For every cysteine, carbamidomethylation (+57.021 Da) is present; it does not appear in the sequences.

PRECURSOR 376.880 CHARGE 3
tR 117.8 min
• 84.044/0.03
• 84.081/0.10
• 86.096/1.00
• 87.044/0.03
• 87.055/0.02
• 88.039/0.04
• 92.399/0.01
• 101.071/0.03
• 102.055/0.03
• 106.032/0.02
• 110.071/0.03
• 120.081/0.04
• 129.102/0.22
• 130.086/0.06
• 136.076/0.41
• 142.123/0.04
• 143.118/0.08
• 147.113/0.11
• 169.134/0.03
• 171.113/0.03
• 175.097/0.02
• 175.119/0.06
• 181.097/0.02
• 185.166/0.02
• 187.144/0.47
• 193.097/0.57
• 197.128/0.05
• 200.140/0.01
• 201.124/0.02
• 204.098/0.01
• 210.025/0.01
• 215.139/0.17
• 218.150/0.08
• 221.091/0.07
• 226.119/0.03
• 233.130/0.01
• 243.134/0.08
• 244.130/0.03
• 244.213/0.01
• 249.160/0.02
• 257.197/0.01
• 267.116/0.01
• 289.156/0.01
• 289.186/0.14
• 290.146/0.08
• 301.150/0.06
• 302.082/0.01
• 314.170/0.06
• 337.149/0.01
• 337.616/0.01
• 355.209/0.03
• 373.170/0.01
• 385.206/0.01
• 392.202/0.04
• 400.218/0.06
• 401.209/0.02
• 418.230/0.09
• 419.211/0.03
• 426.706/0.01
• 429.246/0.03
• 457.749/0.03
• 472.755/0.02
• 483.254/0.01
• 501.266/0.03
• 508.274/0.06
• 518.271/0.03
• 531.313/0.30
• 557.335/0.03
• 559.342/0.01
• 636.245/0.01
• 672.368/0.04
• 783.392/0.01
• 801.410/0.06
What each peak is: {"204.098": "y2 +NA", "301.150": "y3 +P", "429.246": "y4 +K", "557.335": "y5 +K", "672.368": "y6 +D", "801.410": "y7 +E", "401.209": "y7 2+", "457.749": "y8 2+ +L", "508.274": "y9 2+ +T", "215.139": "b2 +IT", "783.392": "y7-H2O", "392.202": "y7-H2O 2+", "197.128": "b2-H2O", "187.144": "a2", "373.170": "internal-EDK", "501.266": "internal-EDKK", "84.044": "Imm-E-H2O", "84.081": "Imm-K-NH3", "86.096": "Imm-L/I", "87.055": "Imm-N", "88.039": "Imm-D", "102.055": "Imm-E"}
Best match: ITLEDKKPNA [very high]
Elemental formula: C49H85N13O17; Bond coverage: 8 of 9; From protein: Chemotaxis regulatory protein ChePep (chePep, O25089); Species: Helicobacter pylori; Neutral mass: 1127.618 Da

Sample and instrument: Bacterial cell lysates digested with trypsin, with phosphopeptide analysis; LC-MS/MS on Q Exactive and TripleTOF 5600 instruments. Sample conditions: organism: Helicobacter pylori. Digestion: trypsin.